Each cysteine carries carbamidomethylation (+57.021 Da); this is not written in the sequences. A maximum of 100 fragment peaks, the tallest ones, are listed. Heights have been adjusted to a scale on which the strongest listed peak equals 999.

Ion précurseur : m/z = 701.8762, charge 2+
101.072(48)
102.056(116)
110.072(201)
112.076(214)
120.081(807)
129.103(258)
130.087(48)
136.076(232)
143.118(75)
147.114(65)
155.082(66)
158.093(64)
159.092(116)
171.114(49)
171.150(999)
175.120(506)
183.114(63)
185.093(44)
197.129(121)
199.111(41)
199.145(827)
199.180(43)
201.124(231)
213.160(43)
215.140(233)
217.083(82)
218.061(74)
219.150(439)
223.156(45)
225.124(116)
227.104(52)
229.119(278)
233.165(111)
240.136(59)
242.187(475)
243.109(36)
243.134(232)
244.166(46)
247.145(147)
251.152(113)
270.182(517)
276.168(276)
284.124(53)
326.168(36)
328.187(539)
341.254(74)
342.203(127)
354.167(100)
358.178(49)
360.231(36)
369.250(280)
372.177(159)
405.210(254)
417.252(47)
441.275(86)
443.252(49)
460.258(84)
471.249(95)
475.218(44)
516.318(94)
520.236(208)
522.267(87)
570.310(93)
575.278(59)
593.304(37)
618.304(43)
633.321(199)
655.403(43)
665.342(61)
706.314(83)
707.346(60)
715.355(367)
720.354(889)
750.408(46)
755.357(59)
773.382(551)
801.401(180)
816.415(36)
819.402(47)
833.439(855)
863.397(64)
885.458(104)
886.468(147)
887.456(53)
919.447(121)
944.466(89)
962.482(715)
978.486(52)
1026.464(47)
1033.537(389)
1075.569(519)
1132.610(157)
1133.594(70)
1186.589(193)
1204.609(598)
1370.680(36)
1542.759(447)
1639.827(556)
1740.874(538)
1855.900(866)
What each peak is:
102.056  E immonium
158.093  y1-NH3
171.150  a2
175.120  y1
199.145  b2
276.168  y2
328.187  b3
342.203  internal VEL
354.167  internal ELE-H2O
372.177  internal ELE
405.210  y3
441.275  b4
443.252  internal LEIS
471.249  internal VELE
520.236  y4
570.310  b5
633.321  y5
720.354  y6
816.415  y7-NH3
833.439  y7
944.466  y8-H2O
962.482  y8
1075.569  y9
1186.589  y10-H2O
1204.609  y10
Candidate: VVELEISLDETR
Confidence: 99%
PTMs: none
Molecular formula: C60H103N15O23
Monoisotopic mass: 1401.7351 Da
Precursor error: +1.9 ppm
Matched intensity: 42%
Backbone bonds with an ion: 10 of 11
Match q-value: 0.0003
Protein match: Kinesin-like protein (SMACR_04781, A0A8S9A8R2)
Location: 754-765
Species: Sordaria macrospora
Residues the ladder does not order: none

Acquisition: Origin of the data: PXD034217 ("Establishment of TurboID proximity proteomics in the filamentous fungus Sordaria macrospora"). The sample originates from Sordaria macrospora. Cleavage enzyme: trypsin. The data come from Q Exactive HF. Processing: isotope clusters collapsed and converted to charge 1; other peaks left as measured.